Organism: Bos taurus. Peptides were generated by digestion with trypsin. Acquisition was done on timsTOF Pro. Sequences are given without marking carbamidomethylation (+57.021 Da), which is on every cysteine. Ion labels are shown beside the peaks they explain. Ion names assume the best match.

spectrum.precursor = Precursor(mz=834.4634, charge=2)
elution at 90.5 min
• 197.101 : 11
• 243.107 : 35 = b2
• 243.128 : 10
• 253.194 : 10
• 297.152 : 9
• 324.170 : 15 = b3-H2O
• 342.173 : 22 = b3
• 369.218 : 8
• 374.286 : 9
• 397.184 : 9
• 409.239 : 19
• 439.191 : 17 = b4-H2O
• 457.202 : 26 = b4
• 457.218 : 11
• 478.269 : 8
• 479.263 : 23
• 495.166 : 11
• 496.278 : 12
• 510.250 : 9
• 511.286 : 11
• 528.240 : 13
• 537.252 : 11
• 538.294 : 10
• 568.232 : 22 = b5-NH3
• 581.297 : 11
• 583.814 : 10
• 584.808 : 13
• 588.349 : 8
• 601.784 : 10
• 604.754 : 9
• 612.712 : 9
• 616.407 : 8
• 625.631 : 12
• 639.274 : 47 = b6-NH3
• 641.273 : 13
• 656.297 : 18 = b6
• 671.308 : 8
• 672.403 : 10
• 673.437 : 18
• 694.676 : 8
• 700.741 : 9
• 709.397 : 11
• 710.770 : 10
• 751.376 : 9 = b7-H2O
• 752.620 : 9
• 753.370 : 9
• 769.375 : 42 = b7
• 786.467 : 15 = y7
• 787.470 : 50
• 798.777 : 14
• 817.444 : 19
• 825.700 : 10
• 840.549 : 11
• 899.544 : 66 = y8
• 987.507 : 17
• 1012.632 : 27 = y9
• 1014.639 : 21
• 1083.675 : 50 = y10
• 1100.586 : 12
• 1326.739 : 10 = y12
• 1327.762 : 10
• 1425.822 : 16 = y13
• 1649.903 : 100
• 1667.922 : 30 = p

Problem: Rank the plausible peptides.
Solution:
- QNVDQALLNGLELLK | 99%

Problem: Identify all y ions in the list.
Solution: y7, y8, y9, y10, y12 and y13.

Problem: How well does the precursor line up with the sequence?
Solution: Taking 834.4700 as the calculated m/z, the error equals -7.9 ppm.